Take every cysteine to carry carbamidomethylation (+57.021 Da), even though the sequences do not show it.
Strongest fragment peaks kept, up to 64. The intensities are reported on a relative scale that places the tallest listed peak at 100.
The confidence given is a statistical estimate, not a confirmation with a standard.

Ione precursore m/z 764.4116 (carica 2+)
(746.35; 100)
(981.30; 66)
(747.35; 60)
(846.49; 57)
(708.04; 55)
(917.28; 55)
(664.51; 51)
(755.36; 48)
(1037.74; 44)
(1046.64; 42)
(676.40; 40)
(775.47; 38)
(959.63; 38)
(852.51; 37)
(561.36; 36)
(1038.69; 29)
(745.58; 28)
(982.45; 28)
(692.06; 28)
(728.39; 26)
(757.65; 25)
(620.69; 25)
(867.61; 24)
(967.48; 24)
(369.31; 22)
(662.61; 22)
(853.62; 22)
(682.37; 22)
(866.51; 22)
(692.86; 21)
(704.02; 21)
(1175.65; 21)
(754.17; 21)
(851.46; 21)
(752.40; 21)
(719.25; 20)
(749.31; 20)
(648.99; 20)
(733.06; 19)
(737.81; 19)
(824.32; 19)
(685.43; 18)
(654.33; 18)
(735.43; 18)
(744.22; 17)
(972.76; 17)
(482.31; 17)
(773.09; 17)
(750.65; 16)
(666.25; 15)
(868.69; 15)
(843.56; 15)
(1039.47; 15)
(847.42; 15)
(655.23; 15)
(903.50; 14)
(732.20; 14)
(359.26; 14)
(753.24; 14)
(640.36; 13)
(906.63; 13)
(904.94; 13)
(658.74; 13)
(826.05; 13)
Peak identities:
  482.31 b5+
  561.36 y4+
  676.40 y5+
  682.37 b7+
  708.04 y13++
  735.43 b8-H2O+
  755.36 precursor-H2O++
  775.47 y6+
  846.49 y7+
  847.42 y7+ isotope
  852.51 b9+
  853.62 b9+ isotope
  959.63 y8+
  967.48 b10+
  1046.64 y9+
  1175.65 y10+
Leading candidate: LPAAESLAVDWVTR
Match confidence: 0.99
Mass error: -0.4 ppm
Backbone bonds with an ion: 8 of 13
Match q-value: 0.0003
From protein: Low-density lipoprotein receptor-related protein 2 (LRP2, F6ZGI6)
Residues: 3275-3288
Protein's organism: Equus caballus
Precursor neutral mass: 1526.809 Da
Stretches of unproven order: P2-A4, W11-R14

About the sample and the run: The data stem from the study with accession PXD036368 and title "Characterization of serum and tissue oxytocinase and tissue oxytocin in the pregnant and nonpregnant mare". The sample material stems from Equus caballus. Proteins were subjected to digestion with trypsin. Instrument = Orbitrap Fusion. Fragment tolerance: 0.5 m/z.